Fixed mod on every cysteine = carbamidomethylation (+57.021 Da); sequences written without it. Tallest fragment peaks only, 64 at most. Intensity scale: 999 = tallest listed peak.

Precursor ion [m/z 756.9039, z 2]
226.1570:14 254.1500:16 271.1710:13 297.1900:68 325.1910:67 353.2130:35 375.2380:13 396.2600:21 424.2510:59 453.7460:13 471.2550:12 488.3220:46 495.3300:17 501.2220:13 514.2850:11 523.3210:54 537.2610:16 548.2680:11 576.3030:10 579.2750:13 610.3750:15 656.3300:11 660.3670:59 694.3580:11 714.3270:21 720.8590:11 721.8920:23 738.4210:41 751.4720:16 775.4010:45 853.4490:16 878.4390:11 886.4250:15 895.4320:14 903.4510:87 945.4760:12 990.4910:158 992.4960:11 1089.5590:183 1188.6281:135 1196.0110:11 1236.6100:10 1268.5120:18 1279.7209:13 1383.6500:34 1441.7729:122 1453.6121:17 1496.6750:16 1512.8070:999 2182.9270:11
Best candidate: APGVVVSQDGDLSIR (0.99)
Formula: C64H109N19O23
Error: -0.7 ppm
Share of listed intensity explained: 81%
Measured neutral mass: 1511.793 Da
Stretches of unproven order: P2-V4, G10-D11, S13-R15
Peak annotations:
375.2380: y(3)
488.3220: y(4)
660.3670: y(6)
775.4010: y(7)
903.4510: y(8)
990.4910: y(9)
1089.5590: y(10)
1188.6281: y(11)
1441.7729: y(14)
325.1910: b(4)
424.2510: b(5)
523.3210: b(6)
738.4210: b(8)
853.4490: b(9)
886.4250: y(8)-NH3
396.2600: a(5)
495.3300: a(6)
1512.8070: prec
254.1500: int(PGV)

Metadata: The origin of the sample is Flavobacterium johnsoniae. The peptides result from digestion with trypsin. Instrument of acquisition: timsTOF Pro.